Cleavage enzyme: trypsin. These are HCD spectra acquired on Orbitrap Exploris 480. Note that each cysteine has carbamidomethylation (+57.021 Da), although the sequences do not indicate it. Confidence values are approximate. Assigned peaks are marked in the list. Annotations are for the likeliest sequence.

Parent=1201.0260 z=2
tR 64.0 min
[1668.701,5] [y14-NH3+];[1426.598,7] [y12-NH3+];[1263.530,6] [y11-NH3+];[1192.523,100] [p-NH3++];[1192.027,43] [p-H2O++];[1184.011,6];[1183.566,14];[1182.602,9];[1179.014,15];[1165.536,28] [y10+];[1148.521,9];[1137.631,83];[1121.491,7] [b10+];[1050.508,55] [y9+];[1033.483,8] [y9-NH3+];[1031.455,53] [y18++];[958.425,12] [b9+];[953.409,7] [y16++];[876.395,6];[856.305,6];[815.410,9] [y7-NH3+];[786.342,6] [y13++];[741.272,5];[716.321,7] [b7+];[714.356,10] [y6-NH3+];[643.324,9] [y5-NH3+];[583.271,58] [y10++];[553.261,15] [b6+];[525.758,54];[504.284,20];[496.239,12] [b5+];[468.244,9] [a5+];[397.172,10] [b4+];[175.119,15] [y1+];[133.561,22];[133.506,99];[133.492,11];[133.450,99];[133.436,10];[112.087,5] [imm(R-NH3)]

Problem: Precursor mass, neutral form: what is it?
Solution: A neutral mass of 2400.037 Da follows from (m/z − 1.00728) × 2.

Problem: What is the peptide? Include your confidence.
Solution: (-17.03)-QVEGVGYNQYDDSMTASQNRR (99%)

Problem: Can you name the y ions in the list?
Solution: y1, y9, y10, y13, y16 and y18.

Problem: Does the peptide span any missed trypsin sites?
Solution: 1 skipped, after R20.